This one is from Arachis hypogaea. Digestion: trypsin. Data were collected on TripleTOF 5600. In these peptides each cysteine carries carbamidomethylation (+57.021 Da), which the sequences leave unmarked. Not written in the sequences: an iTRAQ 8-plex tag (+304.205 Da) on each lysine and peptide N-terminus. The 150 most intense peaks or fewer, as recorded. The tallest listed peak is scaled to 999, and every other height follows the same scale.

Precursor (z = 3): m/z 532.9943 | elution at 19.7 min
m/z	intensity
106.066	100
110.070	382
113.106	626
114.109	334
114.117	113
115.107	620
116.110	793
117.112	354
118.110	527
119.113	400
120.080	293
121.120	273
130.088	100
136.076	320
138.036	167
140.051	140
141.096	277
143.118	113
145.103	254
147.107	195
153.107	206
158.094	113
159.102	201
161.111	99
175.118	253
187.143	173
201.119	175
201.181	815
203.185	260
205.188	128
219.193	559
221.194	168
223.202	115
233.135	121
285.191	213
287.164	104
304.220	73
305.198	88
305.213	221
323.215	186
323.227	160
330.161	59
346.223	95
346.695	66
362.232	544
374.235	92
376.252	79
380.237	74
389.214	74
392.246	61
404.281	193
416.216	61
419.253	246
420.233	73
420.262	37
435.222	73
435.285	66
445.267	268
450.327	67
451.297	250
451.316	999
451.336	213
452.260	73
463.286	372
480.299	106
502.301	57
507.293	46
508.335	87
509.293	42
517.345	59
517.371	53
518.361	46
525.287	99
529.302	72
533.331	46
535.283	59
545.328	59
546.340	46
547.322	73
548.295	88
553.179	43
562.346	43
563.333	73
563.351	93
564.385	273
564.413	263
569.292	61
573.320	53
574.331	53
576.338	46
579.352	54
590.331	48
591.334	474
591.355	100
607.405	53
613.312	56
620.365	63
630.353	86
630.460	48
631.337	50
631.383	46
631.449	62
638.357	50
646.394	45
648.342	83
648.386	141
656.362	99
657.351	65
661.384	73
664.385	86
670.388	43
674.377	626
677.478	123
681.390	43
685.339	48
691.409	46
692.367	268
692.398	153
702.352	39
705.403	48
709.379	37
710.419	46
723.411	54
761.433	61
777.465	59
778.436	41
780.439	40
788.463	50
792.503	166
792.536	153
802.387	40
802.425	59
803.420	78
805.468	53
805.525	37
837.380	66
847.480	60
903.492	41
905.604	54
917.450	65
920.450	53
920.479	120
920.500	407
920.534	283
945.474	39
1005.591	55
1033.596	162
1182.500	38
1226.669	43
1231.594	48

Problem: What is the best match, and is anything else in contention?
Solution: GTQTIDLIK (near certain, 99%)

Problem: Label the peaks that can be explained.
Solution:
- 451.316: y1
- 564.413: y2
- 677.478: y3
- 792.503: y4
- 905.604: y5
- 362.232: b1
- 463.286: b2
- 591.334: b3
- 692.398: b4
- 805.468: b5
- 920.500: b6
- 1033.596: b7
- 445.267: b2-H2O
- 573.320: b3-H2O
- 674.377: b4-H2O
- 435.285: a2
- 563.351: a3
- 1005.591: a7
- 305.213: tag ion
- 113.106: tag reporter
- 114.109: tag reporter
- 114.117: tag reporter
- 115.107: tag reporter
- 116.110: tag reporter
- 117.112: tag reporter
- 118.110: tag reporter
- 119.113: tag reporter
- 121.120: tag reporter

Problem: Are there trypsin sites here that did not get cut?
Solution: There are none.